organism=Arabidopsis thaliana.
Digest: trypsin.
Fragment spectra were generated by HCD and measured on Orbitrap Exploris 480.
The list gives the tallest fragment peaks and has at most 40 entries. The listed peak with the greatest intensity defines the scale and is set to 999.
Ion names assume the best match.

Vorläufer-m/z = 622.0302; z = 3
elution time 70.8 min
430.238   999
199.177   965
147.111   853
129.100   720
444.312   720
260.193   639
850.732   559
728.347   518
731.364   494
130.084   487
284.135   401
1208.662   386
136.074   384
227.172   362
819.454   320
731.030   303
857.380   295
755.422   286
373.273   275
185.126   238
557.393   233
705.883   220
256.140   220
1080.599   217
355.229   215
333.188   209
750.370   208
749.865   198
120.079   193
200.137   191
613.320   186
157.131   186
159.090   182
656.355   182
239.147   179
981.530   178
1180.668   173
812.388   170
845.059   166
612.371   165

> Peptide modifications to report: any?
Nope.

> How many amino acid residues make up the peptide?
16 residues.

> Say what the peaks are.
y1 +K	147.111
y2 +W	333.188
y3 +P	430.238
y11^2+	656.355
y12^2+ +V	705.883
y13^2+ +V	755.422
y14^2+ +Q	819.454
b2 +II	227.172
b3 +Q	355.229
b11	1208.662
y1-18	129.100
y1-17	130.084
a2	199.177
a11	1180.668
int(PW-28)	256.140
int(PW)	284.135
immonium W	159.090

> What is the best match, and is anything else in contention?
IIQVVSNRNPSLLPWK, probability 99%

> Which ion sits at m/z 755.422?
Ion: y13^2+. m/z: 755.422. Corresponds to the last 13 residues (VVSNRNPSLLPWK), charge 2+.